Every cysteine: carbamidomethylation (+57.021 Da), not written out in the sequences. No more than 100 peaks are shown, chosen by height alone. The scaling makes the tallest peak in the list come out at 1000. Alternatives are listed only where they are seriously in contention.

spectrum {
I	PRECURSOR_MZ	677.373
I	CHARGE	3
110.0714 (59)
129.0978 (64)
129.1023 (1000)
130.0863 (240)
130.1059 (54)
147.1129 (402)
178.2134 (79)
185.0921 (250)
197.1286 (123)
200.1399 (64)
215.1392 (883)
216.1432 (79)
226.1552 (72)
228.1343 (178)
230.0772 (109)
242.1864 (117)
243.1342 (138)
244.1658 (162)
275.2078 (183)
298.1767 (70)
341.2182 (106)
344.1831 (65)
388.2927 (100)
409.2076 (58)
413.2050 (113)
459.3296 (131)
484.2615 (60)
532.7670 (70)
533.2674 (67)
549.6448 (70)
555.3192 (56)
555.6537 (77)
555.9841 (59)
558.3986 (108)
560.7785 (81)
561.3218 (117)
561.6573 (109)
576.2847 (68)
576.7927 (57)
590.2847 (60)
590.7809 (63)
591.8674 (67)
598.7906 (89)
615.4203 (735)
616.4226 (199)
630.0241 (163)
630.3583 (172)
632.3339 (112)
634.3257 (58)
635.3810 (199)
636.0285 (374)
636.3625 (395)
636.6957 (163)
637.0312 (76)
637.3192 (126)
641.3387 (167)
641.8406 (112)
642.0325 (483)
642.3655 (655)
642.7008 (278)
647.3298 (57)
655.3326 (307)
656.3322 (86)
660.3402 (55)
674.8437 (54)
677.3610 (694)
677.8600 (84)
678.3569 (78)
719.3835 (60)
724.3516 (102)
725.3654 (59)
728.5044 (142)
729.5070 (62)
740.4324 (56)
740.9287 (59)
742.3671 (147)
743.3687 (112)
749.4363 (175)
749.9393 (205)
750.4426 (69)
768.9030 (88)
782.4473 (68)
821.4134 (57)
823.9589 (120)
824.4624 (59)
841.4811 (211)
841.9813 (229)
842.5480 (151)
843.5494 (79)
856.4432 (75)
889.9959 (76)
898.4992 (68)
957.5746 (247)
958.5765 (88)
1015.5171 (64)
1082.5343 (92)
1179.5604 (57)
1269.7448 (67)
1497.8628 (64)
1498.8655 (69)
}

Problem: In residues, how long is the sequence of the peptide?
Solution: Length: 18 residues.

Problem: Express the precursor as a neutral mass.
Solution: The m/z less the proton mass (1.00728), all multiplied by 3, is 2029.097 Da.

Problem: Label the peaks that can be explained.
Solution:
y1-H2O	129.1023
y6	615.4203
precursor 3+	677.3610
y1	147.1129
y9	957.5746
y1-NH3	130.0863
y14 2+ isotope	749.9393
y6 isotope	616.4226
y12 2+	635.3810
y2	275.2078
internal GVA	228.1343
y14 2+	749.4363
y8	842.5480
y7	728.5044
y4	459.3296
internal LDSP	413.2050
y5	558.3986
internal IGVA	341.2182
y3	388.2927
y9 isotope	958.5765
y8 isotope	843.5494
y14 isotope	1498.8655
y14 2+ 2nd isotope	750.4426
y12	1269.7448
y11 2+	591.8674
y14	1497.8628
y7 isotope	729.5070
y14-NH3 2+	740.9287
y14-H2O 2+	740.4324
y1-H2O isotope	130.1059

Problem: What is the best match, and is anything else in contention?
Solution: (ac)-EITM(ox)LDSPKDNIGVALKK (prob. 90%)

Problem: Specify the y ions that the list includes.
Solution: y1, y2, y3, y4, y5, y6, y7, y8, y9, y11, y12 and y14.